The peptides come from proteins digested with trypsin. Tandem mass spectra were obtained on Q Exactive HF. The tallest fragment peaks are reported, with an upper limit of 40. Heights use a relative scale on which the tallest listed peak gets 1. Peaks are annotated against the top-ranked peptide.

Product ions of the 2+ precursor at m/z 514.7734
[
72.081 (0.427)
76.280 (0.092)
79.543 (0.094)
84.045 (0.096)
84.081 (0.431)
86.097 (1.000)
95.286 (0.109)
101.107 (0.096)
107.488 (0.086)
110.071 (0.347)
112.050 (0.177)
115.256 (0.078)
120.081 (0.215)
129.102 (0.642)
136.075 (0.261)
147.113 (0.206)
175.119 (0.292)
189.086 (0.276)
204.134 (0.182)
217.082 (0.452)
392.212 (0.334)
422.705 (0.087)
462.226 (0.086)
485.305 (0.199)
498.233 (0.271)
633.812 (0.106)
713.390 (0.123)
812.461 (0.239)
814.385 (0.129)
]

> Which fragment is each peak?
147.113  y1 +K
204.134  y2 +G
485.305  y5 +PAI
713.390  y7 +NN
812.461  y8 +V
217.082  b2 +SE
129.102  y1-H2O
189.086  a2
72.081  Imm-V
84.045  Imm-E-H2O
84.081  Imm-K-NH3
86.097  Imm-L/I
101.107  Imm-K

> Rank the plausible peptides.
1. SEVNNPAIGK - 0.99

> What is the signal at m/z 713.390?
The ion observed at m/z 713.390 is y7. It represents the last 7 residues (NNPAIGK), charge 1+.

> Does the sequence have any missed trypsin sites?
The peptide contains none.